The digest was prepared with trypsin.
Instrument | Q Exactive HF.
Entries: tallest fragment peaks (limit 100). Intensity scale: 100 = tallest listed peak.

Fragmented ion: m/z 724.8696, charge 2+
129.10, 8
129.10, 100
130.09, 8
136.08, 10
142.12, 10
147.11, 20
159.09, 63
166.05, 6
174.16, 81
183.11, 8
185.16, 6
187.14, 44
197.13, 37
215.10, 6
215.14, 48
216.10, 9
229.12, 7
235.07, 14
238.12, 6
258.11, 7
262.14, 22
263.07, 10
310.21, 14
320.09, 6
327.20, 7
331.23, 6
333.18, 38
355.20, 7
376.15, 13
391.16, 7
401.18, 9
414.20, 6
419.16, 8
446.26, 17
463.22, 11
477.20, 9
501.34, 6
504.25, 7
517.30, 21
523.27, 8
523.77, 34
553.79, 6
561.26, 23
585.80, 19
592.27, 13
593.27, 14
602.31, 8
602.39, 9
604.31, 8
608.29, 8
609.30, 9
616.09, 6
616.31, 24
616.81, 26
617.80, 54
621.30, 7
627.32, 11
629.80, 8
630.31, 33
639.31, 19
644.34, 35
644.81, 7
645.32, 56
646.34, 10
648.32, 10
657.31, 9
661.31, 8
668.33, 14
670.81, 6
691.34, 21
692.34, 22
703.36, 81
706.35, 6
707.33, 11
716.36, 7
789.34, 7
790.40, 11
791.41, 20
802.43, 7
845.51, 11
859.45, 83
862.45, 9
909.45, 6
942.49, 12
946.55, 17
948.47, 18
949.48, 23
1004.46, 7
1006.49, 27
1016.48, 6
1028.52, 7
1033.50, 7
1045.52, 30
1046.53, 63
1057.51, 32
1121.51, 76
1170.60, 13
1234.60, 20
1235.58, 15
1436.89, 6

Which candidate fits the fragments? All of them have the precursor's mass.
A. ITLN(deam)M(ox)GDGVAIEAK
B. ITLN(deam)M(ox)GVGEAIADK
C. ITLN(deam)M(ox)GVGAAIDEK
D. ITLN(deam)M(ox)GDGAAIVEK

Choice B (ITLN(deam)M(ox)GVGEAIADK).

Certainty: 0.99
Identified fragments: 129.10 y1-H2O, 859.45 y9, 703.36 y7, 1121.51 y11, 617.80 y12^2, 215.14 b2, 187.14 a2, 333.18 y3, 197.13 b2-H2O, 1057.51 y11-CH4SO, 1006.49 y10, 561.26 y11^2, 262.14 y2, 517.30 y5, 147.11 y1, 1234.60 y12, 585.80 y12-CH4SO^2, 446.26 y4, 310.21 b3-H2O, 668.33 y13^2, 1170.60 y12-CH4SO, 376.15 internal-LN(deam)M(ox), 942.49 y10-CH4SO, 646.34 y6, 477.20 internal-TLN(deam)M(ox), 130.09 y1-NH3, 419.16 internal-N(deam)M(ox)GV, 716.36 precursor-NH3^2, 802.43 y8, 258.11 internal-GEA, 320.09 internal-N(deam)M(ox)G